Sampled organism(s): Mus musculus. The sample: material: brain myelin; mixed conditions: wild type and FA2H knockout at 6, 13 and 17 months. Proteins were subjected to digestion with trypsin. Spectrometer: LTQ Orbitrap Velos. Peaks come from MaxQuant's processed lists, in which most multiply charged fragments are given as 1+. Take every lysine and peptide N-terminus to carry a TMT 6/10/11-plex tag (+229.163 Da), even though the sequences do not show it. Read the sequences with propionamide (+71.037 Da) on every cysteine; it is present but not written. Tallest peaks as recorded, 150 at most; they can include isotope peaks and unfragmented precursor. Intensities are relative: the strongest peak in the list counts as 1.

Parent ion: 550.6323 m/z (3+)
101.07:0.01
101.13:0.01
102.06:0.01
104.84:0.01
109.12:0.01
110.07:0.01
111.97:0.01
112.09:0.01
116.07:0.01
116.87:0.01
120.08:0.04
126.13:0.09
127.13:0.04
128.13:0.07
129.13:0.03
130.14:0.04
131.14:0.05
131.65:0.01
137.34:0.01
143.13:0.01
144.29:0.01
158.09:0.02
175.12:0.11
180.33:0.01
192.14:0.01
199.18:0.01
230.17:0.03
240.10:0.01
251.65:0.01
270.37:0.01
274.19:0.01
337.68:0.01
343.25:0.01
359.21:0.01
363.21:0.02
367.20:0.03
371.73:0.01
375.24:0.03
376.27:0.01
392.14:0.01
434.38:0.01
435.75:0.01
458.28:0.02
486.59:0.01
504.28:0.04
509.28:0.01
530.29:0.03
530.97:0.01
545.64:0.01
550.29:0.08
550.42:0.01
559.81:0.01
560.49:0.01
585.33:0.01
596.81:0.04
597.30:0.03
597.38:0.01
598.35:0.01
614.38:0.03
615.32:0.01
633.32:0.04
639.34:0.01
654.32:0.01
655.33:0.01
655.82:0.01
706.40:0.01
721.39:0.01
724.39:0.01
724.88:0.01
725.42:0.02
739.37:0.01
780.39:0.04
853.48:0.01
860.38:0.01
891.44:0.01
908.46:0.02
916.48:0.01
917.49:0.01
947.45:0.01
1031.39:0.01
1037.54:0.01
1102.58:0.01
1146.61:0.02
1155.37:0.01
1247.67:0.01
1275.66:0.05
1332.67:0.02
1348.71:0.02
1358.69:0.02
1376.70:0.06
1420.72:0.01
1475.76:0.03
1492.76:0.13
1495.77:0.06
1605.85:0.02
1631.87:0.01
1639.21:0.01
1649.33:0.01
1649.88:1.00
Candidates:
  IDRQQFEETVR	very strong, 99%
Modifications: only the fixed ones; Chemical formula: C68[13C]4H117N20[15N]O23; Precursor error: +0.9 ppm; Residues whose order the peaks leave open: none
Peak assignments: 1649.88 precursor, 175.12 y1, 126.13 reporter, 128.13 reporter, 1376.70 b9, 131.14 reporter, 1275.66 b8, 130.14 reporter, 780.39 y6, 127.13 reporter, 596.81 y9 2+, 633.32 y5, 120.08 Imm-F, 504.28 y4, 129.13 reporter, 230.17 cleaved tag, 1475.76 b10, 375.24 y3, 614.38 b3, 1348.71 a9, 1146.61 b7, 458.28 b2, 1358.69 b9-H2O, 725.42 b4-NH3, 158.09 y1-NH3, 908.46 y7, 363.21 b4-NH3 2+, 1247.67 a8, 102.06 Imm-E, 509.28 b6 2+, 101.07 Imm-Q, 112.09 Imm-R-NH3, 343.25 b1, 853.48 b5-NH3, 435.75 b5 2+, 371.73 b4 2+, 615.32 y5-H2O, 274.19 y2, 654.32 y10 2+